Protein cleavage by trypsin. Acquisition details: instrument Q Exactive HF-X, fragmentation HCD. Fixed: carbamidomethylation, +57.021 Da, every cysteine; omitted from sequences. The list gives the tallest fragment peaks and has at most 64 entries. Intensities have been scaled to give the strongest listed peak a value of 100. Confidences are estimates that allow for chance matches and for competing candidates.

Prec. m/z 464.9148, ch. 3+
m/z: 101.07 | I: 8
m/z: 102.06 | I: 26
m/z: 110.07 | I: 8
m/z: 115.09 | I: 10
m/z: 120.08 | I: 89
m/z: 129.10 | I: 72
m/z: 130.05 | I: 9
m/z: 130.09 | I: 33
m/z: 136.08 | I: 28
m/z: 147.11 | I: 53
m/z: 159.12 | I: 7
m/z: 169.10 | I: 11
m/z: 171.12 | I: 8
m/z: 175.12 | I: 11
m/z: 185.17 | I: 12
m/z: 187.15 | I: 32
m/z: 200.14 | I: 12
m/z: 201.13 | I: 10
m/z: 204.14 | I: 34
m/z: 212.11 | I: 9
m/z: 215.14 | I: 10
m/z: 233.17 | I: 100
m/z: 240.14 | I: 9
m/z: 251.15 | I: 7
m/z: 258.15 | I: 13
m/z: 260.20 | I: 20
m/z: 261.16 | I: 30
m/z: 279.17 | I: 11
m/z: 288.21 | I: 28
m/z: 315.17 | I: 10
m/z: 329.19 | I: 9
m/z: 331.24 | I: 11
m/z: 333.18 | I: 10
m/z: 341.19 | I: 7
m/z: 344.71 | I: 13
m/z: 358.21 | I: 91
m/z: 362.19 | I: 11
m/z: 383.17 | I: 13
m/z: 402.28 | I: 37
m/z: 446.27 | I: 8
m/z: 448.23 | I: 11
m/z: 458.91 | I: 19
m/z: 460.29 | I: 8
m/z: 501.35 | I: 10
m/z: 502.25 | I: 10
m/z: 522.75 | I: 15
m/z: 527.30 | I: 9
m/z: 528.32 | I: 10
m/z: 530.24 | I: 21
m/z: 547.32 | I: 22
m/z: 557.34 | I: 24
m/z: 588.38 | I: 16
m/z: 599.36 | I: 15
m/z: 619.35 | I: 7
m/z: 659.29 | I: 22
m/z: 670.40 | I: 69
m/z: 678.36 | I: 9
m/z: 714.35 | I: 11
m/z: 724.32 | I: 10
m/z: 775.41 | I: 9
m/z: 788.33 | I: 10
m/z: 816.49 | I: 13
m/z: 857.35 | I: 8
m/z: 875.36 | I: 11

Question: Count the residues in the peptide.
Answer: 12 residues.

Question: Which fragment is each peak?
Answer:
147.11	y1 +K
260.20	y2 +I
331.24	y3 +A
402.28	y4 +A
501.35	y5 +V
588.38	y6 +S
129.10	y1-H2O
130.09	y1-NH3
383.17	b3-NH3
530.24	b4-NH3
659.29	b5-NH3
788.33	b6-NH3
875.36	b7-NH3
522.75	b9-H2O(2+)
101.07	a1
458.91	parent-H2O(3+)
240.14	int. SVA-H2O
258.15	int. SVA
329.19	int. SVAA
102.06	imm. E
120.08	imm. F

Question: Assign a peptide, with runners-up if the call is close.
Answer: QDRFEESVAAIK, near certain
Another precursor seems to contribute: VEKVYPMTLEGK, 3+, precursor 465.26. Ions: y2 204.14, y3 333.18, y5 547.32, y6 678.36, y7 775.41